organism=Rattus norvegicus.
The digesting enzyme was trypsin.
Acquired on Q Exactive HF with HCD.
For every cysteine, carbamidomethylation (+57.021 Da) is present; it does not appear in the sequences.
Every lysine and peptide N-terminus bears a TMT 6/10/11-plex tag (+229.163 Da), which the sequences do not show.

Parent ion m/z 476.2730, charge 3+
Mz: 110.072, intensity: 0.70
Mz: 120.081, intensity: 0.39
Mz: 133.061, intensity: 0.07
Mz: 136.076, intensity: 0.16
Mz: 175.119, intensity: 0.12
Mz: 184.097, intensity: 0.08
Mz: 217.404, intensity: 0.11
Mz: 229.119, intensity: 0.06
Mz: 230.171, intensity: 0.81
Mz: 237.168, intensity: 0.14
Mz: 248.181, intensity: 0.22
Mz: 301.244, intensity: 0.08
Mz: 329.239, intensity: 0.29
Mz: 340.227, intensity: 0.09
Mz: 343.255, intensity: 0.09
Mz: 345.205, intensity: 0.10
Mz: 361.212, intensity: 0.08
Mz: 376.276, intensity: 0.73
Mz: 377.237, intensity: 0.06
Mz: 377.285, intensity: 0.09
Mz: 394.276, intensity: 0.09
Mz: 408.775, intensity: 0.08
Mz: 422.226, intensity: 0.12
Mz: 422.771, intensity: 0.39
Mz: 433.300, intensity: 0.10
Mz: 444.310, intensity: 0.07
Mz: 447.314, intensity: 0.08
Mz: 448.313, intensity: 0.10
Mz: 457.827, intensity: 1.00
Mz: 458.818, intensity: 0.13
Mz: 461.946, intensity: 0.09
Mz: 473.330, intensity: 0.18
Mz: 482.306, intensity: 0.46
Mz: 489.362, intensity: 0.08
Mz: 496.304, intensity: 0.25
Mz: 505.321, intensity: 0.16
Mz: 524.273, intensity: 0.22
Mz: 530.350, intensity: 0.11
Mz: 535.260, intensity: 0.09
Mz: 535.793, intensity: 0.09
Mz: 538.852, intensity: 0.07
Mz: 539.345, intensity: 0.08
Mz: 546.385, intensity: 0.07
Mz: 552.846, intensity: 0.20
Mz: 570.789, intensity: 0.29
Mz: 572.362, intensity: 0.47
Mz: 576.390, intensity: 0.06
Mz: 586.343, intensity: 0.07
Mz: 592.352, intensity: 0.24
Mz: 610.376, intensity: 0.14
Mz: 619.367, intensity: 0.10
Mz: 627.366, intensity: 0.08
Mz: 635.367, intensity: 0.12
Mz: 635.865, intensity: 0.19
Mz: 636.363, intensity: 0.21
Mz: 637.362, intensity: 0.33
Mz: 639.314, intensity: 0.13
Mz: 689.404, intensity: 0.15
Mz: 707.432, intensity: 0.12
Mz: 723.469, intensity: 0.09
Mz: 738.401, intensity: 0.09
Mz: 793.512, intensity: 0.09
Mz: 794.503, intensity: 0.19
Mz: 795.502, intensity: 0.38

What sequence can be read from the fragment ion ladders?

The precursor at m/z 476.2730, charge 3+, has a neutral mass of 1425.797 Da.

The y series is read from the C-terminus and starts from water plus a proton (19.018):
y1 376.276: +357.258 = K(+229.16)
y2 505.321: +129.045 = E
y3 592.352: +87.031 = S
y4 689.404: +97.052 = P
Step from the last y ion to MH+: 737.40 = an unread stretch

b ladder, read from the N-terminal end, beginning with a proton (1.007):
b1 361.212: +360.205 = M with the terminal +229.16
b2 524.273: +163.061 = Y
b3 637.362: +113.089 = L/I
b4 738.401: +101.039 = T

Result: MYLTPSEK, 1425.794 Da (calculated). Caveat: nothing in these steps tells L from I.

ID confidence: 99%
Assigned peaks:
immonium Y	136.076
intact tag	230.171
y4++	345.205
b1+	361.212
y1+	376.276
y2+	505.321
b2+	524.273
y3+	592.352
b3+	637.362
y4+	689.404
b4+	738.401